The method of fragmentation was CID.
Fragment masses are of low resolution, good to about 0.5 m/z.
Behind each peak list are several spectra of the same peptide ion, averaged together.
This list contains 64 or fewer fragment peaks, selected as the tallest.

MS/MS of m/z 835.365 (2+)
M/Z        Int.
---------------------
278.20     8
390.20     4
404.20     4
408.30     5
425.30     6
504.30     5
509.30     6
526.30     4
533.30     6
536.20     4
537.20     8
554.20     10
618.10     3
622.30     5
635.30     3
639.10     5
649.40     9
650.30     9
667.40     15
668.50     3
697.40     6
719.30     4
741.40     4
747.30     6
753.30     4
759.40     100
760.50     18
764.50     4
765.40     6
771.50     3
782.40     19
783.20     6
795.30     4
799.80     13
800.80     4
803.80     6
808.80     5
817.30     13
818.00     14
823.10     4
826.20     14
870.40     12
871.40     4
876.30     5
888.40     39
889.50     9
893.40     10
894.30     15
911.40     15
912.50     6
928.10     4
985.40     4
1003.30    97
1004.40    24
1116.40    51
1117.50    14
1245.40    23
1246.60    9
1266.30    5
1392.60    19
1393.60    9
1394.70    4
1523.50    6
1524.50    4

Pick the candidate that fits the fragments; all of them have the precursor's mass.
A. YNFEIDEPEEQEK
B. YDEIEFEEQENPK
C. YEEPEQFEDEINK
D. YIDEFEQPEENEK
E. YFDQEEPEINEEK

YNFEIDEPEEQEK, listed as A. Compare the matched b and y ions: 17 for A, 3 for B, 4 for C, 6 for D and 5 for E.

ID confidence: near certain, 99%
Peak assignments: y3 at 404.20, y4 at 533.30, y6 at 759.40, y7 at 888.40, y8 at 1003.30, y9 at 1116.40, y10 at 1245.40, y11 at 1392.60, b2 at 278.20, b3 at 425.30, b4 at 554.20, b5 at 667.40, b6 at 782.40, b7 at 911.40, b12 at 1523.50, y6-H2O at 741.40, y7-H2O at 870.40, y8-H2O at 985.40, b3-NH3 at 408.30, b4-H2O at 536.20, b4-NH3 at 537.20, b5-H2O at 649.40, b5-NH3 at 650.30, b6-H2O at 764.50, b6-NH3 at 765.40, b7-H2O at 893.40, b7-NH3 at 894.30, a4 at 526.30, p-H2O++ at 826.20, b5 isotope at 668.50, y6 isotope at 760.50, y7 isotope at 889.50, b7 isotope at 912.50, y8 isotope at 1004.40, y9 isotope at 1117.50, y10 isotope at 1246.60, y11 isotope at 1393.60, b12 isotope at 1524.50